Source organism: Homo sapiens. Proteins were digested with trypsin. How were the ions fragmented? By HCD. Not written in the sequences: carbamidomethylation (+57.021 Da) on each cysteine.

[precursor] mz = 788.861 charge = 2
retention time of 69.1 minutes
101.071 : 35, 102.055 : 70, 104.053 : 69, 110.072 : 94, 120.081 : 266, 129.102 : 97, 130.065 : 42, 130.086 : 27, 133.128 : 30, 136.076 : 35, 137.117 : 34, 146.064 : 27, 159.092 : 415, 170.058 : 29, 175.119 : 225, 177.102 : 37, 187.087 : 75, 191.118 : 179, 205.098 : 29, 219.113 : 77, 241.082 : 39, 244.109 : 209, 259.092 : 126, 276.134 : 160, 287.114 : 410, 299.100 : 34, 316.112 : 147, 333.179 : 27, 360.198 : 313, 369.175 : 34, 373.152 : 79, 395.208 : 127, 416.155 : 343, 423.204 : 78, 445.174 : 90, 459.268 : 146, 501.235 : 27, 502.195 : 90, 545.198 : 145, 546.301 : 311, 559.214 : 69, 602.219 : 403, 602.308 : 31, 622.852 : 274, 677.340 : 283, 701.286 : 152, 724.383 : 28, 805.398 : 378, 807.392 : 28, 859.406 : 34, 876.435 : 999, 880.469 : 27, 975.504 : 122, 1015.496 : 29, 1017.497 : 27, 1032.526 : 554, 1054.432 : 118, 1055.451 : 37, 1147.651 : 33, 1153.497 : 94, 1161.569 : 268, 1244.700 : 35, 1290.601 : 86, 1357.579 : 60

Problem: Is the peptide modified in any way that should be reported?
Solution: Modified: yes (carbamylation on the N-terminus).

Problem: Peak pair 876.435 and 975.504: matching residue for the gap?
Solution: Measured gap 99.069 versus residue mass 99.068: a match to valine (V).

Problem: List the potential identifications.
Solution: [+43.0058]-GWEEGVAQMSVGQR
Certainty: 99%

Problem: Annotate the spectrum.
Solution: 101.07 -> Imm-Q, 102.06 -> Imm-E, 104.05 -> Imm-M, 159.09 -> Imm-W, 175.12 -> y(1), 241.08 -> int EE-18, 259.09 -> int EE, 287.11 -> b(2), 316.11 -> int EEG, 360.20 -> y(3), 416.16 -> b(3), 445.17 -> int WEE, 459.27 -> y(4), 502.20 -> int WEEG, 545.20 -> b(4), 546.30 -> y(5), 602.22 -> b(5), 677.34 -> y(6), 701.29 -> b(6), 805.40 -> y(7), 859.41 -> y(8)-17, 876.44 -> y(8), 975.50 -> y(9), 1015.50 -> y(10)-17, 1032.53 -> y(10), 1161.57 -> y(11), 1290.60 -> y(12)